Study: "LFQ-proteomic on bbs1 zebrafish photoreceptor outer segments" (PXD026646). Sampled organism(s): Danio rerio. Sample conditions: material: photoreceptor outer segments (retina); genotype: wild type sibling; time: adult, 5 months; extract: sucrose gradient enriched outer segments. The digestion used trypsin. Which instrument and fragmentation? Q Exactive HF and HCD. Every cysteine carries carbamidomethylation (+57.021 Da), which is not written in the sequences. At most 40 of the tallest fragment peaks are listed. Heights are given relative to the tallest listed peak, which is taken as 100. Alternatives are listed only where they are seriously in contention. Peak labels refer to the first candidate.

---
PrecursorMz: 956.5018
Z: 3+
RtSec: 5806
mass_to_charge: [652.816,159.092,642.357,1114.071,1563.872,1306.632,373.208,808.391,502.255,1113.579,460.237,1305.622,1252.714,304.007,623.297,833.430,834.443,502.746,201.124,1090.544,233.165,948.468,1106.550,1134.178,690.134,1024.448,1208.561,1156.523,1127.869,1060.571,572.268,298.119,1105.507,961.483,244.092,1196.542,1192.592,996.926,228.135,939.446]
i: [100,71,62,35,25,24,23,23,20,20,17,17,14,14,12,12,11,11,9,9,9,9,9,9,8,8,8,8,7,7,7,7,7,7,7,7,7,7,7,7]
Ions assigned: {"652.82": "b11^2", "642.36": "y5", "1563.87": "y14", "808.39": "b14^2", "502.26": "b8^2", "1113.58": "b20^2", "1252.71": "y11", "1090.54": "b9"}
ID: RDFVDRVDSVDPVDGVILIDPEQLR (prob. 60%); or something unlisted (prob. 40%)